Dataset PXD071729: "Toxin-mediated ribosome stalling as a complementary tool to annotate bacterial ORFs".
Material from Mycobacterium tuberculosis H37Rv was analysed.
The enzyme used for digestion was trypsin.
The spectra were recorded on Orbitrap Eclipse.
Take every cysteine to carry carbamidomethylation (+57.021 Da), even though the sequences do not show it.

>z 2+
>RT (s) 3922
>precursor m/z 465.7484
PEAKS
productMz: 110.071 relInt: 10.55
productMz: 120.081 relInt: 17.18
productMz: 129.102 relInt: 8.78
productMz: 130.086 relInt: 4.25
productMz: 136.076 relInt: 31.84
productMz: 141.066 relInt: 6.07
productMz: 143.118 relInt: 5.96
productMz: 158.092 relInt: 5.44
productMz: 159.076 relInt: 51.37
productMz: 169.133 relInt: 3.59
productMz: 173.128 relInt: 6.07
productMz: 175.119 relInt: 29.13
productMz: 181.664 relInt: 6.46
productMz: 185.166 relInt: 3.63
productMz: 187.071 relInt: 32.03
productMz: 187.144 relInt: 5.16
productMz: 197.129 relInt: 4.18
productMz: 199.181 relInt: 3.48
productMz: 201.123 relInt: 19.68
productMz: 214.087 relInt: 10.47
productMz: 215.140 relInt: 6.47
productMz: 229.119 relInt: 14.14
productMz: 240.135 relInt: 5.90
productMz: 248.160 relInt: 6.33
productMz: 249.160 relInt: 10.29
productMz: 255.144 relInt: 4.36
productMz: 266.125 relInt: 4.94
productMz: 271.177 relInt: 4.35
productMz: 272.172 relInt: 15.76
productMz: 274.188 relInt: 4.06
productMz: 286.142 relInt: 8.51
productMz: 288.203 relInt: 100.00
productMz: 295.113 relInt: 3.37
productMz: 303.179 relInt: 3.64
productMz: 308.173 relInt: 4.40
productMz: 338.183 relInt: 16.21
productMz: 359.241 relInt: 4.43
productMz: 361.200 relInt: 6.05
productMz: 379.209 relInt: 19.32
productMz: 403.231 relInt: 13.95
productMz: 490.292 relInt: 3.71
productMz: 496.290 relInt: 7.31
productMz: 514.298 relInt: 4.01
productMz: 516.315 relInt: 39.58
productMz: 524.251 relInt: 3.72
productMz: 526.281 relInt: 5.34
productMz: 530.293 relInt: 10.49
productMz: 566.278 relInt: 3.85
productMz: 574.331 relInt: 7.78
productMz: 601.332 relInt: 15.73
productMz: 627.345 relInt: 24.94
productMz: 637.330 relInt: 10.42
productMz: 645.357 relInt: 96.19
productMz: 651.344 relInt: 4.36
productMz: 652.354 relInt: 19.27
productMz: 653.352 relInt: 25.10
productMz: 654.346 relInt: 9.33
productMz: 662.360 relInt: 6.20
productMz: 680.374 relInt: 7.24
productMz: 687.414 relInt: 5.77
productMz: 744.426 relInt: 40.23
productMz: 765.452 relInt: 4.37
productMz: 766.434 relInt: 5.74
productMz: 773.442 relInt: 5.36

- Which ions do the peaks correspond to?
  158.09,y1-NH3
159.08,a2
175.12,y1
187.07,b2
201.12,int. VE-CO
229.12,int. VE
271.18,y2-NH3
286.14,b3
288.20,y2
403.23,y3
516.32,y4
627.35,y5-H2O
645.36,y5
744.43,y6

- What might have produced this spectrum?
  DAVELDLR - 0.99